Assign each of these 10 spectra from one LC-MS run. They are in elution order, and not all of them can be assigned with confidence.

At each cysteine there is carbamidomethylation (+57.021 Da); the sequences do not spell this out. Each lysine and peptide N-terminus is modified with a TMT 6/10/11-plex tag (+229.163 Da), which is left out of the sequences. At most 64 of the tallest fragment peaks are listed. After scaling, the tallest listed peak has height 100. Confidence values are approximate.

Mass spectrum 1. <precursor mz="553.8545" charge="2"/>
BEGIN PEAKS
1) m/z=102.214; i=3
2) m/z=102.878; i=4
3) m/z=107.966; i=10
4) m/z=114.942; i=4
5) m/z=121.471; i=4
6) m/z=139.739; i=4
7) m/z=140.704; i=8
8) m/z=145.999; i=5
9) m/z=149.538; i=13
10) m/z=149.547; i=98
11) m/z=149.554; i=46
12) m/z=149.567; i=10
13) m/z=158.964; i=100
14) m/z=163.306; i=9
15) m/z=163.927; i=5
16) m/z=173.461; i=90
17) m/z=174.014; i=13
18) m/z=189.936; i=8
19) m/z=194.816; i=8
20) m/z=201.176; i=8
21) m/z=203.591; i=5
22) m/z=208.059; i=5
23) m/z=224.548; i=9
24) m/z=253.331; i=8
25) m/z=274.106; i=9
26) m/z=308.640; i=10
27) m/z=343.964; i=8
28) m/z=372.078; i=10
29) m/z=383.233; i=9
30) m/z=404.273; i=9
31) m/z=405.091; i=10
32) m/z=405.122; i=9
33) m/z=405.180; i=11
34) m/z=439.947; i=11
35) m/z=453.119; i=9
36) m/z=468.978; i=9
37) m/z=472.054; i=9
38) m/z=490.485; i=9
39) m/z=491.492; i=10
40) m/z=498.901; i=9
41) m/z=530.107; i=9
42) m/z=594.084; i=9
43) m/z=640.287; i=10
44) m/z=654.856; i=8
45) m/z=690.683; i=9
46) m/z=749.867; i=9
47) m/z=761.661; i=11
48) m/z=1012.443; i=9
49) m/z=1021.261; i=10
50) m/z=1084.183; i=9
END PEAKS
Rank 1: unidentified

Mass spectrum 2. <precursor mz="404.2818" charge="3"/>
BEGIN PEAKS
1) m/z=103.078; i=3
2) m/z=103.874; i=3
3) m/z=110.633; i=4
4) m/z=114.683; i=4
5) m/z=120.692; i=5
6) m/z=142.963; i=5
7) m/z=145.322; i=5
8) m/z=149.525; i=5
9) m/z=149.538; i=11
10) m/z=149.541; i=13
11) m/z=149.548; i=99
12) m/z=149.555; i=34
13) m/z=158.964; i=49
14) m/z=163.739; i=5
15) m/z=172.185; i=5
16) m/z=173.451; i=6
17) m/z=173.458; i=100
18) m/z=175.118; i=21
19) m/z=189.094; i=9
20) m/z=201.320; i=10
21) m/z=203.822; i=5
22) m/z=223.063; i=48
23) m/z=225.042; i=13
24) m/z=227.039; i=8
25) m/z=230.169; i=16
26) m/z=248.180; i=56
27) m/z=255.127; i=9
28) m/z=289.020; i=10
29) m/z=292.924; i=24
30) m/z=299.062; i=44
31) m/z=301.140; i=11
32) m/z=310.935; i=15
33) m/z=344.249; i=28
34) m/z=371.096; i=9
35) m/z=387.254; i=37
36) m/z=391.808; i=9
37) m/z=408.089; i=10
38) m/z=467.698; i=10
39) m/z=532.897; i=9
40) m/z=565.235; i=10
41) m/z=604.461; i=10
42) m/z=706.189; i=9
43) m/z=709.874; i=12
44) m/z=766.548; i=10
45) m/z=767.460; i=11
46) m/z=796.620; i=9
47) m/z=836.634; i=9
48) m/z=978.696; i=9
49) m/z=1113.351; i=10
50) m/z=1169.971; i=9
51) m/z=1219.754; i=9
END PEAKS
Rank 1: not identified

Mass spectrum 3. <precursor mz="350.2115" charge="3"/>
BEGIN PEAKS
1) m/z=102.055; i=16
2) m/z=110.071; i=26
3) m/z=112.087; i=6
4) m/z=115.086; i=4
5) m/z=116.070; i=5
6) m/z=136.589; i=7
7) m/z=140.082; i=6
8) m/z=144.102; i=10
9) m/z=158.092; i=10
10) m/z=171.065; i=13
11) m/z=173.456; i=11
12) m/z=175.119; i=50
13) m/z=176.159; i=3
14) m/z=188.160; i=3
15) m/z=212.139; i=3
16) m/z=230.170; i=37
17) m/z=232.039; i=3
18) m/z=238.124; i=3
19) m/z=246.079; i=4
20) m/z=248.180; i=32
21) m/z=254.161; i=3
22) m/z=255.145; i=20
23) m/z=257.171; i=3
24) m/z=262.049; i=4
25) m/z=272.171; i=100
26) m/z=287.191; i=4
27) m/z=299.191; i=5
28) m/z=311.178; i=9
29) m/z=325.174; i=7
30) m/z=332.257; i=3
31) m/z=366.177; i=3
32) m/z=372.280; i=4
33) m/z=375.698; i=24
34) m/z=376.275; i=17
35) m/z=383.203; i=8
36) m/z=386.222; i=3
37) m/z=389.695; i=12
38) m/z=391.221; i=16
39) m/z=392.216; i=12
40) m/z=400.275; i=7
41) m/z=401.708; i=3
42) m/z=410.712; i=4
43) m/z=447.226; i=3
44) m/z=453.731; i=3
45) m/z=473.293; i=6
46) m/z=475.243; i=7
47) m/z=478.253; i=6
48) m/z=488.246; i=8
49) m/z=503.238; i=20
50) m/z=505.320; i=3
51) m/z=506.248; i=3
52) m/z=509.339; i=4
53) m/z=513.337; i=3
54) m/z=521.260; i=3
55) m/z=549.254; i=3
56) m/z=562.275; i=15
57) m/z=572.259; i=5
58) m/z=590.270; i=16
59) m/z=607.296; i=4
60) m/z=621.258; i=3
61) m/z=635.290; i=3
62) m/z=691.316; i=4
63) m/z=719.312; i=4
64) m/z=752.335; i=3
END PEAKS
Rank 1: unidentified

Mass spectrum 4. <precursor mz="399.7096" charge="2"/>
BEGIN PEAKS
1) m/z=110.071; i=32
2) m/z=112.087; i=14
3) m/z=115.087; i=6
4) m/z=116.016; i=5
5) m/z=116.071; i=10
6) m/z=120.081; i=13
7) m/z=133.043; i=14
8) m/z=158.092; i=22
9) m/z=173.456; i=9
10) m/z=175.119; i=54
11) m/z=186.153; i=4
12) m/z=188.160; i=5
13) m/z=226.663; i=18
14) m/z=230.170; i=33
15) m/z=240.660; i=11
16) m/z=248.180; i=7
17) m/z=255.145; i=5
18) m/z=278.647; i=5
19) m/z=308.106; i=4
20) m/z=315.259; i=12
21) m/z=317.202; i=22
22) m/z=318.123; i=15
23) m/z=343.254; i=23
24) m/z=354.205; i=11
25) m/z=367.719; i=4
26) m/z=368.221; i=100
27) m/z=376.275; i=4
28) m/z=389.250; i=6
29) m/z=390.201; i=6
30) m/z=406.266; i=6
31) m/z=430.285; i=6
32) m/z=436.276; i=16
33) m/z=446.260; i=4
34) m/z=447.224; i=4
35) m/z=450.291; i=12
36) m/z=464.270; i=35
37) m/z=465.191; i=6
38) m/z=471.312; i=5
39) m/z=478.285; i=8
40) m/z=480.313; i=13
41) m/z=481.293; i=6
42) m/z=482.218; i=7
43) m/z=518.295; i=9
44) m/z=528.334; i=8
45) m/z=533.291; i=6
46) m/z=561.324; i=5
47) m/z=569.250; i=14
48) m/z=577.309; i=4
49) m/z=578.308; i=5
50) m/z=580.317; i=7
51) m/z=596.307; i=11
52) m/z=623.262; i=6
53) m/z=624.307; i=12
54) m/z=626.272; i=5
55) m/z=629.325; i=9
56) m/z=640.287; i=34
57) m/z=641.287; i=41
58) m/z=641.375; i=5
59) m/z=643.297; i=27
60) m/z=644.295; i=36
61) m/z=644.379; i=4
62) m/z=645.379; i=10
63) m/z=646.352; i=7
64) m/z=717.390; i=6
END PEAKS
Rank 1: none found

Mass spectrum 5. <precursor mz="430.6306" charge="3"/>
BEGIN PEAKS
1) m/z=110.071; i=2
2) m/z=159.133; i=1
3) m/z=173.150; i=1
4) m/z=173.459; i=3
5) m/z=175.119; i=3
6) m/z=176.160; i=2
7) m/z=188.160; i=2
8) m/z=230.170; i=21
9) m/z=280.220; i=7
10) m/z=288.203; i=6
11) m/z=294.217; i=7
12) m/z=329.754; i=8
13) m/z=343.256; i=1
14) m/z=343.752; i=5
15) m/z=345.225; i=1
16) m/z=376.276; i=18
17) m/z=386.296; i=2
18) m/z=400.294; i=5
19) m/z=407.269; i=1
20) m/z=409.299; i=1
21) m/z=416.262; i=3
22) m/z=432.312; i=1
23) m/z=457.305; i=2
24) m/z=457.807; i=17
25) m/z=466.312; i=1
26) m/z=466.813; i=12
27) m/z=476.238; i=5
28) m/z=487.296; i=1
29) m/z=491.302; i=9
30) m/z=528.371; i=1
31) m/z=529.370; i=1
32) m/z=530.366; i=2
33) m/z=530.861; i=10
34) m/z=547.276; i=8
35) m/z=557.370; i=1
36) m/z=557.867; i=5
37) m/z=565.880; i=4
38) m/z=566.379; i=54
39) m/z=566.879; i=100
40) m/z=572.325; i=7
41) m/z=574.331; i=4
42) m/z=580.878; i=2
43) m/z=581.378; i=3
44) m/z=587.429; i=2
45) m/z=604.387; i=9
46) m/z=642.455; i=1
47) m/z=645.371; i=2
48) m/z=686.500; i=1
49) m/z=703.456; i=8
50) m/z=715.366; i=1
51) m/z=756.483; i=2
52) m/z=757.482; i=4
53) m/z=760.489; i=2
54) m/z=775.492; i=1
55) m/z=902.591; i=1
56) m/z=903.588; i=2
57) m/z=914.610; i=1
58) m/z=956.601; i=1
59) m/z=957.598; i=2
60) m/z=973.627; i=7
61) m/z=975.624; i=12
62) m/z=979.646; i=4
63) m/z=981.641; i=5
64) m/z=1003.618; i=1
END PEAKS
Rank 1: not identified

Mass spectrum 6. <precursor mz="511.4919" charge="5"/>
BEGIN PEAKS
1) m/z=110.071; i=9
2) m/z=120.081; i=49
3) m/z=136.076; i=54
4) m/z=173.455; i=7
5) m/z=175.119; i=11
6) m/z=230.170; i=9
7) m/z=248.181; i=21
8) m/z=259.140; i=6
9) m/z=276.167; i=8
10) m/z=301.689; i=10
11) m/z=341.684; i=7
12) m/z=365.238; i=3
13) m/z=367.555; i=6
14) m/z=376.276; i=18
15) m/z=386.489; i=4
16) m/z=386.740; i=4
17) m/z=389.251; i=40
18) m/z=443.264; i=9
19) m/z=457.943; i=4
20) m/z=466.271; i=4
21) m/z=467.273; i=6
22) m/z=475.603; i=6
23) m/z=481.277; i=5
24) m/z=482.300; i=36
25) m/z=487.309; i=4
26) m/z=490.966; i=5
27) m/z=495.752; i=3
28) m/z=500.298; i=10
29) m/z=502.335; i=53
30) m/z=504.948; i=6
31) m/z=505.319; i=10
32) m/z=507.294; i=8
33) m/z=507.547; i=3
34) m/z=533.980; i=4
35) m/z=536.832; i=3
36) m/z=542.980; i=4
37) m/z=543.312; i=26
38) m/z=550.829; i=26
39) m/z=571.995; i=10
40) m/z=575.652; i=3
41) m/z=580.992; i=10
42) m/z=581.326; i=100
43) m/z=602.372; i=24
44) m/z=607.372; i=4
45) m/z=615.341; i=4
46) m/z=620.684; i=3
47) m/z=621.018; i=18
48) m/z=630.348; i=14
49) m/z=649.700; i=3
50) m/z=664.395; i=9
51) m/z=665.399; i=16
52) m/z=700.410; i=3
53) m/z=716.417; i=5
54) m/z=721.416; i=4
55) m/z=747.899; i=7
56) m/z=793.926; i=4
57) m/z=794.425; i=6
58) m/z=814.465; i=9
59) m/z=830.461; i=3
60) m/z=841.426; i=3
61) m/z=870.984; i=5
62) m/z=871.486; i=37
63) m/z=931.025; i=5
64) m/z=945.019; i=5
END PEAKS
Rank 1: no reliable match

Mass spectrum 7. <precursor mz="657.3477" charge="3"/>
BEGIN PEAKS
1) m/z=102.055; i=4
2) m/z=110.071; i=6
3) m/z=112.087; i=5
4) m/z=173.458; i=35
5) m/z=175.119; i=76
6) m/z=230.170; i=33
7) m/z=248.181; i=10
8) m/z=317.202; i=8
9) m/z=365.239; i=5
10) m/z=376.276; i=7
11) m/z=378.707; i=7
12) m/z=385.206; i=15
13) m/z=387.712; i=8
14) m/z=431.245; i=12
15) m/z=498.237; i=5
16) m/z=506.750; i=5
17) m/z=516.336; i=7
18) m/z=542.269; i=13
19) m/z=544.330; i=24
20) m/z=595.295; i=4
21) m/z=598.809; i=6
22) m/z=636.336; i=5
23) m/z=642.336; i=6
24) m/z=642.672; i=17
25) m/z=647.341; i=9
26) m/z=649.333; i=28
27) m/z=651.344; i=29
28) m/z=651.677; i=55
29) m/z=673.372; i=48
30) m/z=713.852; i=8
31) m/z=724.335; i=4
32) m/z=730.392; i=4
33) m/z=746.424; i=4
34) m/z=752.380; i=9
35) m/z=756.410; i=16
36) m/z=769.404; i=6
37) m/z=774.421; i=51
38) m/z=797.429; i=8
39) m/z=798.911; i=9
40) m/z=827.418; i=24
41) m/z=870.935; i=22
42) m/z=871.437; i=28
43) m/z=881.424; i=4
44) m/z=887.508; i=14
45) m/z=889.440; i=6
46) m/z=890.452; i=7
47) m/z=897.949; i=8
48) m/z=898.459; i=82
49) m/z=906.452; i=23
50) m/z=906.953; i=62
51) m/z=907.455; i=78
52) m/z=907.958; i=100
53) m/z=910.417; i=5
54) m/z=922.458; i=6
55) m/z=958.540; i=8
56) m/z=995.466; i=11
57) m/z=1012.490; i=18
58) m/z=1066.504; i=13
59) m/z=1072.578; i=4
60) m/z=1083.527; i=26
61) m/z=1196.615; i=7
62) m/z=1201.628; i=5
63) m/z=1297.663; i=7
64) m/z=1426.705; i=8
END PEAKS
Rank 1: unidentified

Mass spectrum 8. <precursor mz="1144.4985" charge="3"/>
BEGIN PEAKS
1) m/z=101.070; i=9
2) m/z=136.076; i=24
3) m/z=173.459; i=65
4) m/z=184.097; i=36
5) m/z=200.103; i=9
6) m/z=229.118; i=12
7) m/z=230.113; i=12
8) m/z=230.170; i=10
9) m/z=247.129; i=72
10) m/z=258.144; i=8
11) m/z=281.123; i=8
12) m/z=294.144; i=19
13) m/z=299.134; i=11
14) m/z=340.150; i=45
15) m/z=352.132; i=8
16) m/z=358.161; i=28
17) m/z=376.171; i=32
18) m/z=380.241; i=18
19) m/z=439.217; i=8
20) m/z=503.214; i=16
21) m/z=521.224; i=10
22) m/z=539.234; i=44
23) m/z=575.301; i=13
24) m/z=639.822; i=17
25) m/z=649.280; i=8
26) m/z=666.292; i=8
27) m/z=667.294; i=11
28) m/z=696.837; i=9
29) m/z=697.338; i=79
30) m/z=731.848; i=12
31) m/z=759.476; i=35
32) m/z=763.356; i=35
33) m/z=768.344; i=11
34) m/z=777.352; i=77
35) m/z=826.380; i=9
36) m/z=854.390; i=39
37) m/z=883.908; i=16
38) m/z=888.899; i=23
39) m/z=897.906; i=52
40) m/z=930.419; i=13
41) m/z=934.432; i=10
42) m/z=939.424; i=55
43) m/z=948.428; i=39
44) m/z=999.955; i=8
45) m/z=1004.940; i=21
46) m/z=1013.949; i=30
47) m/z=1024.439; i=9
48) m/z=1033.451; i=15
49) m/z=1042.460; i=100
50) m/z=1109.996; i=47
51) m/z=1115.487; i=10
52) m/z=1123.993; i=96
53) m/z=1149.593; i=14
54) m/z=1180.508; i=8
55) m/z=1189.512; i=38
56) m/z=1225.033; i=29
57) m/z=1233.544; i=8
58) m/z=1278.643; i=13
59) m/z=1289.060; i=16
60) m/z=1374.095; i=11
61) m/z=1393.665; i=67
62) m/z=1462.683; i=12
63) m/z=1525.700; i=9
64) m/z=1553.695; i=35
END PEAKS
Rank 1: no reliable match

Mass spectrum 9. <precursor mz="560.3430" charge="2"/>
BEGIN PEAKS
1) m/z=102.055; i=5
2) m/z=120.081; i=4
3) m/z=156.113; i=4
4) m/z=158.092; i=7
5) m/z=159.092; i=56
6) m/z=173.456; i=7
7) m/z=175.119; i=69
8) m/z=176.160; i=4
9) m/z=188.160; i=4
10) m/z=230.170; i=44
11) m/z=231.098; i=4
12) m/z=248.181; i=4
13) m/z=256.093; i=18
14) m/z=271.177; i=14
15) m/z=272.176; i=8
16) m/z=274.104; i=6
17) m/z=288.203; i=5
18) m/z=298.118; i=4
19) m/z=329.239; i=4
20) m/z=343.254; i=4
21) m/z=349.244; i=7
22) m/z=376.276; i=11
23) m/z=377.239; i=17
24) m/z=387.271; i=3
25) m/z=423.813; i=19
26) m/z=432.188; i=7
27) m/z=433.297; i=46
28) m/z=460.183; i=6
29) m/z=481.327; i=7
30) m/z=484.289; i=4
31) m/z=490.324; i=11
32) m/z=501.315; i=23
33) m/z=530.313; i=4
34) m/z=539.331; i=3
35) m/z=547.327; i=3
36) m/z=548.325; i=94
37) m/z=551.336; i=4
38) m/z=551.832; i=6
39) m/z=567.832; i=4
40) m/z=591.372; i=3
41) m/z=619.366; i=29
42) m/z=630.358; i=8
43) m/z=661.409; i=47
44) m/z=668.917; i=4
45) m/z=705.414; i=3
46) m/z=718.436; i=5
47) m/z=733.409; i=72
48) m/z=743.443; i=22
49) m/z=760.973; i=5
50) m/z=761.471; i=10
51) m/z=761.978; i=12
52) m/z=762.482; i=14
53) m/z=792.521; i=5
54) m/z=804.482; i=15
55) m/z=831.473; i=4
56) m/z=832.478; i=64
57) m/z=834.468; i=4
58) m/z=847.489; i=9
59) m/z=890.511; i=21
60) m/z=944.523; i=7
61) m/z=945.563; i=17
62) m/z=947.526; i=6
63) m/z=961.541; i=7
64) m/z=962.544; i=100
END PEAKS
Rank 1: FQDLVLR
Confidence: long shot, 30%
Not ruled out: FVLENLR (long shot, 10%); something unlisted (toss-up, 60%)
Ion assignments (best match):
imm. F	120.081
y1-NH3+	158.092
y1+	175.119
intact tag	230.170
y2-NH3+	271.177
y2+	288.203
a1+	349.244
b1+	377.239
y3+	387.271
prec-H2O++	551.336
prec-NH3++	551.832
a4+	705.414
b4+	733.409
y6+	743.443
a5+	804.482
b5+	832.478
b6+	945.563

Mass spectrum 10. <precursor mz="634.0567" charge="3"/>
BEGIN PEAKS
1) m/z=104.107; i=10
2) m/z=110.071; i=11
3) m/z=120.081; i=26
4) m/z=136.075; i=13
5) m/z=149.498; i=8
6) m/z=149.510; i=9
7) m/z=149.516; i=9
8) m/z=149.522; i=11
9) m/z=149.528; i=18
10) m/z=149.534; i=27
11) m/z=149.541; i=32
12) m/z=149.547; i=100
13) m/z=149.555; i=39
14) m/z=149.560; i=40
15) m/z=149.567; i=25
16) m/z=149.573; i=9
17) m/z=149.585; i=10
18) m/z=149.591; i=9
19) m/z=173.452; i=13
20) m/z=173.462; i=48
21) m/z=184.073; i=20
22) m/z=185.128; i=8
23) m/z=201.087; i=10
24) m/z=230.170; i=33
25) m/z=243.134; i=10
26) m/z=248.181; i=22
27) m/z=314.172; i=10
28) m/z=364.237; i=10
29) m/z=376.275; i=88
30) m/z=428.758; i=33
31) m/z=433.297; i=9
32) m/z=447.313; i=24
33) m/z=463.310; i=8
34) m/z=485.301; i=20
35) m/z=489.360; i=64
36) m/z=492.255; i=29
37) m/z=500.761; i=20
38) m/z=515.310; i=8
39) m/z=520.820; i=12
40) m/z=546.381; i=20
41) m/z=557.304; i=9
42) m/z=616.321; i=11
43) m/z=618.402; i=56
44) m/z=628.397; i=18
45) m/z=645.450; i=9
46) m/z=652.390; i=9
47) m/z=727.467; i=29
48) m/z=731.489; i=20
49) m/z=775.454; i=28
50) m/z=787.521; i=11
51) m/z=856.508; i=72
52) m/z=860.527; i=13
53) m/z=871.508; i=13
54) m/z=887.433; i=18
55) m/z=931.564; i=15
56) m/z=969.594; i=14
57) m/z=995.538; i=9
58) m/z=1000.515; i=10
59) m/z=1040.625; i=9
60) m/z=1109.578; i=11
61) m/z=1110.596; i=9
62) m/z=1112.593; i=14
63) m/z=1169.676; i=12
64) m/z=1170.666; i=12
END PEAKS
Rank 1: unknown
Seems to contain ions of: DGLEDQLLAAVVAK, 3+, precursor 634.05. Ions: y1+ 376.275, y2+ 447.313, y3+ 546.381, y4+ 645.450, y6+ 787.521, b6+ 887.433, b7+ 1000.515

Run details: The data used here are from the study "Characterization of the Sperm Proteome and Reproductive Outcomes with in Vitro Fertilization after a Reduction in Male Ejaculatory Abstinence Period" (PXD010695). Source organism: Homo sapiens. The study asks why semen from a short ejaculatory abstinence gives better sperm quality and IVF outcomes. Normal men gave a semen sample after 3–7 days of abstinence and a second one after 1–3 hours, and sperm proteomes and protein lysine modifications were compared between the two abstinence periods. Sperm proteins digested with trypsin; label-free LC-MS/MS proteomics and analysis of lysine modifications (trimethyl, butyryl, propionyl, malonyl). The sample: material: sperm from semen; clinical group: normal. Digestion: trypsin. Run on Orbitrap Fusion, fragmented with HCD.